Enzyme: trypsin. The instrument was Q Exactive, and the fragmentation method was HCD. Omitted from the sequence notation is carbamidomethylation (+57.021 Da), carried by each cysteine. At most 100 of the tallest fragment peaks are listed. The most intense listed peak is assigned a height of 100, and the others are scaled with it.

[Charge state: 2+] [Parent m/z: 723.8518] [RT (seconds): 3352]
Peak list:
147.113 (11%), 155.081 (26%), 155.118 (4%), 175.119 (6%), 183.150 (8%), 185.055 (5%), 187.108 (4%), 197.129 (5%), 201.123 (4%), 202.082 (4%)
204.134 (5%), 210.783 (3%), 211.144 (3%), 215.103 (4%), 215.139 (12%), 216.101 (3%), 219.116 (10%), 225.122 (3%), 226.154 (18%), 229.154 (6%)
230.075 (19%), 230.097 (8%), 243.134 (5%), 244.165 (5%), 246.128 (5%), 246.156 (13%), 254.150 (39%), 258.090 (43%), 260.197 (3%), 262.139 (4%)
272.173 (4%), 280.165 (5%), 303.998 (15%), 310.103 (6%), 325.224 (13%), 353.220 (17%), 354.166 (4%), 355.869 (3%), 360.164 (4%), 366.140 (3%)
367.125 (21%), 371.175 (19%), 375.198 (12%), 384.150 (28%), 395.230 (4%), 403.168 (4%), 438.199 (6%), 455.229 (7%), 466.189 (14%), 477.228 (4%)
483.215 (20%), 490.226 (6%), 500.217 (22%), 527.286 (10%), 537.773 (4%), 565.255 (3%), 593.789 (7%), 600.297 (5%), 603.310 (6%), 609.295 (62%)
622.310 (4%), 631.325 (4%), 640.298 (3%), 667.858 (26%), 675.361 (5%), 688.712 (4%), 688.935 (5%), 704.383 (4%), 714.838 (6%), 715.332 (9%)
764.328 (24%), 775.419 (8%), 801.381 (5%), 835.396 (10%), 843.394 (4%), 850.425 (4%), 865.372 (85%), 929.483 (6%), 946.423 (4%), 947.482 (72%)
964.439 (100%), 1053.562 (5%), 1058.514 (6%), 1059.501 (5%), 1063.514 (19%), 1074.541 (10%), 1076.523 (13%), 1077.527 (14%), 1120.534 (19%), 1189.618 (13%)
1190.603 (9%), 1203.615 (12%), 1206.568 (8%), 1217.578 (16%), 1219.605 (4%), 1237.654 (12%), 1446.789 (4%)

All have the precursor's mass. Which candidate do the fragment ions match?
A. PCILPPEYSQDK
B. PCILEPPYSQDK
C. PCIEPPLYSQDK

The peptide is PCIEPPLYSQDK (C). A count of matched b and y ions gives 8 for A, 8 for B and 11 for C.

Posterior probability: 0.99
Interpreted peaks:
y1 147.113
a2 230.097
b2 258.090
y2 262.139
b3 371.175
y4 477.228
b4 500.217
y5 640.298
parent-H2O 2+ 714.838
parent-NH3 2+ 715.332
y7 850.425
y8-H2O 929.483
y8 947.482
y9-H2O 1058.514
y9-NH3 1059.501
y9 1076.523
y9 13C 1077.527
y10 1189.618